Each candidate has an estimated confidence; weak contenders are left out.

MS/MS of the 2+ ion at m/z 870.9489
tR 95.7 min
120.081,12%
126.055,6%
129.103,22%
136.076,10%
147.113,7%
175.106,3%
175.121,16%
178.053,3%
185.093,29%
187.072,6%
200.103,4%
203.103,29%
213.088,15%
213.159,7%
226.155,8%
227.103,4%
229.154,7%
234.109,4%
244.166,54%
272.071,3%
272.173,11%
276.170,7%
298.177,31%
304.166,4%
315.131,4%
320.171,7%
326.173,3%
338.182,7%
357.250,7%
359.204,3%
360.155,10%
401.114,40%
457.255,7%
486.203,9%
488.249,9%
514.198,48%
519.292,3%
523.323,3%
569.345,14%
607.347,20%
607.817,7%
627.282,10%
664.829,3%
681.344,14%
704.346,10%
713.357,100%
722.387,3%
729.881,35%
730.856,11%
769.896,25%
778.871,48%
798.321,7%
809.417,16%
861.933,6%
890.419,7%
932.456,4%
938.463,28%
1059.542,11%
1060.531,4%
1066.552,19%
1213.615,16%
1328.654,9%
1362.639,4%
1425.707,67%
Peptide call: TTLPDFKESDFSVVR
Conf.: 99%
Molecular formula: C78H121N19O26
Monoisotopic mass: 1739.8730 Da
Backbone bonds with an ion: 9 of 14
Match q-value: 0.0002
Protein match: Sorting nexin (NEMVEDRAFT_v1g161158, A7RP73)
Position in protein: 42-56
Taxon: Nematostella vectensis
Precursor neutral mass: 1739.883 Da
Labelled peaks:
120.081 F immonium
175.106 a2
175.121 y1
185.093 b2-H2O
203.103 b2
213.088 int. PD
276.170 int. FK
298.177 b3-H2O
326.173 int. LPD
360.155 int. PDF
488.249 int. PDFK
664.829 y11^2
704.346 y12-H2O^2
713.357 y12^2
722.387 y6
769.896 y13^2
809.417 y7
861.933 prec-H2O^2
938.463 y8
1066.552 y9
1213.615 y10
1328.654 y11
1425.707 y12

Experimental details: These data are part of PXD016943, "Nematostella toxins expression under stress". Sample origin: Nematostella vectensis. The sample: material: whole polyps (3 females pooled); strain: North Carolina population; treatment: control (20 °C, normal conditions). Digestion protease: trypsin. Instrument: Q Exactive (fragmentation by HCD).